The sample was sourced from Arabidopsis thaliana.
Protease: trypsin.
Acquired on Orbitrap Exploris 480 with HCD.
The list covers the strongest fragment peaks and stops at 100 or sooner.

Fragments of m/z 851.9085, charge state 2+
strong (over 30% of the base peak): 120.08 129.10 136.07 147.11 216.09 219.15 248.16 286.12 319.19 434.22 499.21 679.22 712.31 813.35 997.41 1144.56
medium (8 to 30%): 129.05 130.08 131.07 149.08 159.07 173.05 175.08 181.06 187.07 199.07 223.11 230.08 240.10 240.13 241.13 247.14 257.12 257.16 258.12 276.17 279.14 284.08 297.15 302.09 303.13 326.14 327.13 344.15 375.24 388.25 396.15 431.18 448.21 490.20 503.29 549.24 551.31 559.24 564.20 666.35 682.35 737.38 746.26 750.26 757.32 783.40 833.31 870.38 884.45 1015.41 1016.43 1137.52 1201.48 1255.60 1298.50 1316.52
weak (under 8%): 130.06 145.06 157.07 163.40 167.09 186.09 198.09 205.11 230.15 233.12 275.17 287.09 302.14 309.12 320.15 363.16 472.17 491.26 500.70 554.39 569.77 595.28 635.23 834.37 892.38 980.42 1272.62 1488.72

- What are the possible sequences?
  SQSQQPYTTMYLQK [0.99]

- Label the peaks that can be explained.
  129.10 y1-H2O, 130.08 y1-NH3, 136.07 Imm-Y, 147.11 y1, 198.09 b2-H2O, 199.07 b2-NH3, 216.09 b2, 257.16 y2-H2O, 275.17 y2, 303.13 b3, 326.14 internal-QSQ-H2O, 344.15 internal-QSQ, 388.25 y3, 431.18 b4, 434.22 y7-NH3^2, 551.31 y4, 559.24 b5, 682.35 y5, 757.32 internal-PYTTMY, 783.40 y6, 884.45 y7, 1144.56 y9, 1255.60 y10-NH3, 1272.62 y10, 1298.50 b11-NH3

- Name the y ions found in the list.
  y1, y2, y3, y4, y5, y6, y7, y9 and y10.

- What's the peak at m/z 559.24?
  m/z 559.24 is b5: the first 5 residues (SQSQQ), charge 1+.

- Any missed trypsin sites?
  The peptide contains none.